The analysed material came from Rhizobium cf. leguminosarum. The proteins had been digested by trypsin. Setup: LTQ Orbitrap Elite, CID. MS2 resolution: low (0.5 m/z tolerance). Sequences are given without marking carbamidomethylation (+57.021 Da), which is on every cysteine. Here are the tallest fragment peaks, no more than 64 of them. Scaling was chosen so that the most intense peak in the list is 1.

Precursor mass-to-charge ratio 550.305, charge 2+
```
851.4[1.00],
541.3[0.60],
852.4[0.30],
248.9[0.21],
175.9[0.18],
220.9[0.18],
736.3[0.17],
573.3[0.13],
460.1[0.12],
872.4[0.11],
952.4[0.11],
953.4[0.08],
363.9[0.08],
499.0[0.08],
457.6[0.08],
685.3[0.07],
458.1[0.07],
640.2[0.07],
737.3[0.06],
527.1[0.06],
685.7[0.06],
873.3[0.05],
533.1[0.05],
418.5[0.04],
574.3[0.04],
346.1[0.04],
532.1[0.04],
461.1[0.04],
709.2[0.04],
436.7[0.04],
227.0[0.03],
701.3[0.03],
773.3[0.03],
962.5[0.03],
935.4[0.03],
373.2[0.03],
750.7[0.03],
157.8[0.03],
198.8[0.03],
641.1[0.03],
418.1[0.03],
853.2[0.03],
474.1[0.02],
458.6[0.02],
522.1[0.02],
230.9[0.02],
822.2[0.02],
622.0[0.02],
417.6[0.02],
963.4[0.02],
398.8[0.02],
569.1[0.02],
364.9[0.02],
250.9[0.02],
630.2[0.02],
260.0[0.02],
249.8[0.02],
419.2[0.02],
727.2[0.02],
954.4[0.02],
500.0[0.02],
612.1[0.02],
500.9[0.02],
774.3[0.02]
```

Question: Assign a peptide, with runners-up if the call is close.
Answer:
- FTDYLSLLK, 99%

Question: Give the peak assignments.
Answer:
373.2  y3
460.1  y4
573.3  y5
736.3  y6
851.4  y7
952.4  y8
248.9  b2
363.9  b3
527.1  b4
640.2  b5
727.2  b6
346.1  b3-H2O
709.2  b6-H2O
822.2  b7-H2O
220.9  a2
499.0  a4
541.3  parent-H2O^2
364.9  b3+i
461.1  y4+i
574.3  y5+i
641.1  b5+i
737.3  y6+i
852.4  y7+i

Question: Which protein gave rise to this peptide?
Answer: Uncharacterized protein (A4U53_31005, A0A179BFP8, Rhizobium leguminosarum), residues 95 to 103; it is shared, with other genes numbering 13.

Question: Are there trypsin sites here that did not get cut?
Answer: Missed cleavages: none.

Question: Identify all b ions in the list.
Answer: b2, b3, b4, b5 and b6.

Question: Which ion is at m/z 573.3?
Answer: The ion at m/z 573.3 is y5, corresponding to the last 5 residues (LSLLK), charge 1+.